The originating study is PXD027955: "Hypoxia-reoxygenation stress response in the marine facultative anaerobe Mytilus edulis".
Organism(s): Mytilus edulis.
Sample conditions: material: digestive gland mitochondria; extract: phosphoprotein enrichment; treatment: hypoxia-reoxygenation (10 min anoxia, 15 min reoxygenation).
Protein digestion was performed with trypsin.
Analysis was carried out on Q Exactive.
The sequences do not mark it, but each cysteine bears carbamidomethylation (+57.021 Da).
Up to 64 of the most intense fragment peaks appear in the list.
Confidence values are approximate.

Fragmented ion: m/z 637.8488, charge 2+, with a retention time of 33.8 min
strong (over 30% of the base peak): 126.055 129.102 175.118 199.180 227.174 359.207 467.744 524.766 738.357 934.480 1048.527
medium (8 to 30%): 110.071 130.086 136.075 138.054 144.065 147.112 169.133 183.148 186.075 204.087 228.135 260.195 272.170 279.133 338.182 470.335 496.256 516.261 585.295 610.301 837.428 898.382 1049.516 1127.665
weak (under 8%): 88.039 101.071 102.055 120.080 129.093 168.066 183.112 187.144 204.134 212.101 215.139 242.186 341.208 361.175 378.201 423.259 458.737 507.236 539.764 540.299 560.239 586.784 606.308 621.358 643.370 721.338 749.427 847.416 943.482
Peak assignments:
175.12  y(1)
272.17  y(2)
496.26  y(4)
610.30  y(5)
738.36  y(6)
837.43  y(7)
934.48  y(8)
467.74  y(8)++
1048.53  y(9)
524.77  y(9)++
227.17  b(2)
721.34  y(6)-NH3
361.18  y(6)-NH3++
458.74  y(8)-H2O++
199.18  a(2)
212.10  int. NP
228.14  int. IN
101.07  Imm-Q
110.07  Imm-H
Possible sequences: {"LINPVQNHSPR": 0.99}
Molecular formula: C55H91N19O16; Theoretical neutral mass: 1273.6891 Da; Precursor error: -4.8 ppm; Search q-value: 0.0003; Source protein: Ragulator complex protein LAMTOR1 (MEDL_65870, A0A8S3VCH2)